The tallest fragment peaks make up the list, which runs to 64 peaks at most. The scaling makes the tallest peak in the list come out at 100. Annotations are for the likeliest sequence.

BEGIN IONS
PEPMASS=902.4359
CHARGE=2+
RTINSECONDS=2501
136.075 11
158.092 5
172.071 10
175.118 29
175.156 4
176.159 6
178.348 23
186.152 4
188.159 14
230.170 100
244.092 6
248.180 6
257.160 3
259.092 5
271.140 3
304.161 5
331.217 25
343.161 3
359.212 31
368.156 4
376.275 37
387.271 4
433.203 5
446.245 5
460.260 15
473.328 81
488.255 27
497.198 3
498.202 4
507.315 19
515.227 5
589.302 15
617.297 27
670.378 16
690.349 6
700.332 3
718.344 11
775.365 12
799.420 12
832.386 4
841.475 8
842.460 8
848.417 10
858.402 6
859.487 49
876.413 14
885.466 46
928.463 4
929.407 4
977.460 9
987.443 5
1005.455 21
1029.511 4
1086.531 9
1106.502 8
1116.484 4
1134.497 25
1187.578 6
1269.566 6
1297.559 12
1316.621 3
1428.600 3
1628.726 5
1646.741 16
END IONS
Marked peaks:
376.275  y1 +K(tmt)
507.315  y2 +M
670.378  y3 +Y
799.420  y4 +E
928.463  y5 +E
1029.511  y6 +T
1086.531  y7 +G
1187.578  y8 +T
1316.621  y9 +E
359.212  b1 +(tmt)-E
488.255  b2 +E
617.297  b3 +E
718.344  b4 +T
775.365  b5 +G
876.413  b6 +T
1005.455  b7 +E
1134.497  b8 +E
1297.559  b9 +Y
1428.600  b10 +M
700.332  b4-H2O
858.402  b6-H2O
987.443  b7-H2O
1116.484  b8-H2O
331.217  a1
460.260  a2
589.302  a3
690.349  a4
848.417  a6
977.460  a7
1106.502  a8
1269.566  a9
259.092  EE internal
136.075  imm(Y)
230.170  whole tag
Possible sequences:
1. (tmt)-EEETGTEEYMK(tmt) (prob. 99%)
Modifications: a TMT 6/10/11-plex tag on the N-terminus and a TMT 6/10/11-plex tag on K11; Chemical formula: C71[13C]8H124N14[15N]2O29S; Explained intensity: 58%; Protein match: Insulin receptor substrate 1 (IRS1, P35568); Residues: 933-943; Organism: Homo sapiens; Neutral mass: 1802.857 Da

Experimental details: Organisms in this study: Homo sapiens and Mus musculus. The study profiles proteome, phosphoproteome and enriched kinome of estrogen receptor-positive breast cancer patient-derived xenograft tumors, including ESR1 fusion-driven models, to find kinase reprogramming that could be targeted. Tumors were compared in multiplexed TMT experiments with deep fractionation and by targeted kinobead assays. Experimental condition: material: patient-derived xenograft tumor; clinical group: ER-positive breast cancer; fraction: 04. The enzyme used for digestion was trypsin. Acquisition: HCD on LTQ Orbitrap.